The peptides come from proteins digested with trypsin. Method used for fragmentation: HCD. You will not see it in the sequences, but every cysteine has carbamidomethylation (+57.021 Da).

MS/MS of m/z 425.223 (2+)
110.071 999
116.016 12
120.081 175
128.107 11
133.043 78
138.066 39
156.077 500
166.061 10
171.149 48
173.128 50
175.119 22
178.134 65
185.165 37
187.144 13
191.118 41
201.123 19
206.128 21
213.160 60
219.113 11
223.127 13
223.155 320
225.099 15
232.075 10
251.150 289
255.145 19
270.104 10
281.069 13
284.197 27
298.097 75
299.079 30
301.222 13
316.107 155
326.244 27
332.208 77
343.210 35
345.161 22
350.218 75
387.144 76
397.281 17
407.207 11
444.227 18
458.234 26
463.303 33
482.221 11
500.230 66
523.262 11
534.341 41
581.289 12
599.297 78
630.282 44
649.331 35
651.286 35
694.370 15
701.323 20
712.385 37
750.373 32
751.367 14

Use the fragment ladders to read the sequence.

The precursor is at m/z 425.223, its charge is 2+, and its neutral mass is 848.431 Da.

y ladder from the C-terminus, baseline water + proton = 19.018:
y1 156.077: +137.059 = H
y2 316.107: +160.030 = C(+57.02)
y3 387.144: +71.037 = A
y4 500.230: +113.086 = L/I
y5 599.297: +99.067 = V
y6 712.385: +113.088 = L/I
From: last y ion; to: whole peptide (MH+); difference: 137.05 = H

With a proton (1.007) as the starting point, the b ladder from the N-terminus reads:
b2 251.150: +250.143 = a gap that may be H + L/I (this step gives no order)
b3 350.218: +99.068 = V
b4 463.303: +113.085 = L/I
b5 534.341: +71.038 = A
b6 694.370: +160.029 = C(+57.02)
From the final b ion to the whole peptide (MH+ minus water): 137.06 = H

The matching peptide is HLVLACH; 848.433 Da is its calculated mass. Note that the steps do not separate L from I.

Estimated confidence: firm
Matched peaks: y1 +H 156.077; y2 +C 316.107; y3 +A 387.144; y4 +L 500.230; y5 +V 599.297; y6 +L 712.385; b2 +HL 251.150; b3 +V 350.218; b4 +L 463.303; b5 +A 534.341; b6 +C 694.370; y1-H2O 138.066; y2-H2O 298.097; y4-H2O 482.221; b3-H2O 332.208; a2 223.155; internal LV-CO 185.165; internal LV 213.160; internal AC 232.075; internal VLA 284.197; internal LVL 326.244; internal LAC 345.161; internal LVLA 397.281; internal VLAC 444.227; immonium H 110.071; immonium C(cam) 133.043